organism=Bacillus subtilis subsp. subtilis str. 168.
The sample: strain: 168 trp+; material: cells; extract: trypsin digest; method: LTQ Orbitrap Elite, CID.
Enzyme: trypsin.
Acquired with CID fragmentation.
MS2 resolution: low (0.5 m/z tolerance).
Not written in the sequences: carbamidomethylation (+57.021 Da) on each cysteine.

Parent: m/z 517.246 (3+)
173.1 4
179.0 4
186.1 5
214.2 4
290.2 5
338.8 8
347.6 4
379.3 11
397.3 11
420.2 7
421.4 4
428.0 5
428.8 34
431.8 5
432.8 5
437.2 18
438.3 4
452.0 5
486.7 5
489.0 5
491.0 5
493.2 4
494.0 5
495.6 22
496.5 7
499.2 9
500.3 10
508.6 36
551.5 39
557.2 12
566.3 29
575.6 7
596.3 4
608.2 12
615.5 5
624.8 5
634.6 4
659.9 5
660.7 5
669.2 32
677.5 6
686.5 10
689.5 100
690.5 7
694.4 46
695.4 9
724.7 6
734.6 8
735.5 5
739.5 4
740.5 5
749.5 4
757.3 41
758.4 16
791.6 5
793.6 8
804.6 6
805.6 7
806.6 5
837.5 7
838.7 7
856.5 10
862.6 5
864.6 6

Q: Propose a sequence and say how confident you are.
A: NVQSDAAAVQEFDR (confident)

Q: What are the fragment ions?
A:
- b2+, 214.2
- y2+, 290.2
- b8++, 379.3
- y6++, 397.3
- b9++, 428.8
- y7++, 432.8
- y3+, 437.2
- y3+ M+1, 438.3
- b11++, 557.2
- y4+, 566.3
- y12++, 669.2
- b7+, 686.5
- y5+, 694.4
- y5+ M+1, 695.4
- b8+, 757.3
- b8+ M+1, 758.4
- y6+, 793.6
- b9+, 856.5
- y7+, 864.6